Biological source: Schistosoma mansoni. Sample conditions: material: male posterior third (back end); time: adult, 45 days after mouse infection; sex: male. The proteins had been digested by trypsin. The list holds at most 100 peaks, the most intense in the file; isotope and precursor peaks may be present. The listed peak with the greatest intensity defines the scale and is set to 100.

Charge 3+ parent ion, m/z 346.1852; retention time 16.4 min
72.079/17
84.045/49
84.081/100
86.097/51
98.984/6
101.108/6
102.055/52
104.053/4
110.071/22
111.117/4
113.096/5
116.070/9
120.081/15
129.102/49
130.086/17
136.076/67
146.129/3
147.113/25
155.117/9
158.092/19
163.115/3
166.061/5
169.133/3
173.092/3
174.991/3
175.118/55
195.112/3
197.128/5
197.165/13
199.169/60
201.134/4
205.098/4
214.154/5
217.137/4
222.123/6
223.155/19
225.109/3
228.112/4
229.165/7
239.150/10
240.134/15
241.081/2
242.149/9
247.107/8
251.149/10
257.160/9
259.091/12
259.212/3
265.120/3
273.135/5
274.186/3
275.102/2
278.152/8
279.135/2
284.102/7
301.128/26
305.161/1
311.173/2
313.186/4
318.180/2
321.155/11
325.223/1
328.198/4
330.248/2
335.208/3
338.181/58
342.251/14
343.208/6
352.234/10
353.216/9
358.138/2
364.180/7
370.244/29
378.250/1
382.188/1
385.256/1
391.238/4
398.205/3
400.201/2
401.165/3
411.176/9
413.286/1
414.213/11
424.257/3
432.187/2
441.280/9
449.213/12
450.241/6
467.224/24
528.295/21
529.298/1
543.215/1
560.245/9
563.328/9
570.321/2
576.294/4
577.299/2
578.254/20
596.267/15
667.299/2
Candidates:
- KQIAEEYR (confident)
Modified residues: none | Chemical formula: C45H73N13O15 | Calculated monoisotopic mass: 1035.5349 Da | Precursor error: -1.1 ppm | Intensity explained: 56% | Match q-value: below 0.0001 | Order taken from the database: K1-Q2
Annotation:
mz,ion
84.045,E-18 immonium
84.081,K-17 immonium
86.097,L/I immonium
101.108,a1
102.055,E immonium
120.081,b2-18(2+)
136.076,Y immonium
158.092,y1-17
175.118,y1
225.109,y3-18(2+)
229.165,a2
239.150,b2-18
240.134,b2-17
257.160,b2
313.186,internal QIA
321.155,y2-17
338.181,y2
342.251,a3
352.234,b3-18
353.216,b3-17
370.244,b3
382.188,y6-17(2+)
413.286,a4
424.257,b4-17
441.280,b4
449.213,y3-18
467.224,y3
570.321,b5
578.254,y4-18
596.267,y4
667.299,y5